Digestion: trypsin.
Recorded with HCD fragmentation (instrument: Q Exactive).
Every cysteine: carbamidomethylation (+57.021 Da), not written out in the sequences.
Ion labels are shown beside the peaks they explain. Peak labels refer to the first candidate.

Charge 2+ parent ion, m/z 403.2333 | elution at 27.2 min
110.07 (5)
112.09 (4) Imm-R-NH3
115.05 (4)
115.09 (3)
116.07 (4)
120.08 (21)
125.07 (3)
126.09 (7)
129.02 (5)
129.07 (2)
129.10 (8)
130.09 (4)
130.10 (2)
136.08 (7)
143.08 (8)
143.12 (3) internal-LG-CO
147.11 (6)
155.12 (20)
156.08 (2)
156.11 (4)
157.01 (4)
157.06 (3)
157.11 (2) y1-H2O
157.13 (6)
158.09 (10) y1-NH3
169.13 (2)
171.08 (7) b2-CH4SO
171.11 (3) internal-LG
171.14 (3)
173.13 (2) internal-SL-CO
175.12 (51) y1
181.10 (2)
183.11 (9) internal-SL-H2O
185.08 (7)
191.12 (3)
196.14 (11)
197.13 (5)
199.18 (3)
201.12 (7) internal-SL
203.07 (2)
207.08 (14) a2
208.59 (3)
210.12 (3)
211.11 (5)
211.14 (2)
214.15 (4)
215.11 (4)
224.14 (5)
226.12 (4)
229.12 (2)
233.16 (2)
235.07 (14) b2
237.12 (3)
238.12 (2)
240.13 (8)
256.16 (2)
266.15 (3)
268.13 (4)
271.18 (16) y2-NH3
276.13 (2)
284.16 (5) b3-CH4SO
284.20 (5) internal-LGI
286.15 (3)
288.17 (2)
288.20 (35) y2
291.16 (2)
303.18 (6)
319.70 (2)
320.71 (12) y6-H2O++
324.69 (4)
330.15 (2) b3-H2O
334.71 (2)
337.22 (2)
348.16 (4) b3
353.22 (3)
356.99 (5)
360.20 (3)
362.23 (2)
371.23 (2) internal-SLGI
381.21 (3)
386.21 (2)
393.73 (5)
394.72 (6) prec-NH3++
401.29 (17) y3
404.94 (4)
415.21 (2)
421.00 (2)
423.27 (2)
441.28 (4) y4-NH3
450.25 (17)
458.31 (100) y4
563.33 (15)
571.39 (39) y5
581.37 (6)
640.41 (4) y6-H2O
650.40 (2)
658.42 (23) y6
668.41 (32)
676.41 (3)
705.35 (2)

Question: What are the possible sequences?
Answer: M(ox)SLGIIR
Posterior probability: 0.99

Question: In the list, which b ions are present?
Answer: b2 and b3.

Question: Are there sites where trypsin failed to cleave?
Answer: None were missed.

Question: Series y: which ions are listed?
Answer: y1, y2, y3, y4, y5 and y6.